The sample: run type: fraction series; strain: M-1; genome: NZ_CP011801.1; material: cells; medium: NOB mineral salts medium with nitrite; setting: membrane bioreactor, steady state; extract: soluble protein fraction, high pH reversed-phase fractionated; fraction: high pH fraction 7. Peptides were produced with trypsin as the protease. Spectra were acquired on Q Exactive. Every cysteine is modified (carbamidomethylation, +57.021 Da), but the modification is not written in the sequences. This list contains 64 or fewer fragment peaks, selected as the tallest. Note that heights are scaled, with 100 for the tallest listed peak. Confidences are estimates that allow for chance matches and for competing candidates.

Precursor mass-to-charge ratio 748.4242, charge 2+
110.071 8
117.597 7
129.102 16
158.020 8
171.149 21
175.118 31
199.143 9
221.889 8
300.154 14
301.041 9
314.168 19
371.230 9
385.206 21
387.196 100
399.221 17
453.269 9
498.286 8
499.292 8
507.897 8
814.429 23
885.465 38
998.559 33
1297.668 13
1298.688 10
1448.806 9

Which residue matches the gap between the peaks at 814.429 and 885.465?
A difference of 71.036 is observed; it matches alanine (A), residue mass 71.037.

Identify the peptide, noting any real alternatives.
VVDALIAALKDPDR (0.99)

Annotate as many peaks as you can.
171.15 → a2
175.12 → y1
199.14 → b2
300.15 → int DAL
314.17 → b3
385.21 → b4
387.20 → y3
399.22 → int VDAL
498.29 → b5
814.43 → y7
885.47 → y8
998.56 → y9

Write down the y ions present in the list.
y1, y3, y7, y8 and y9.

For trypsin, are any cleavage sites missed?
1 (after K10).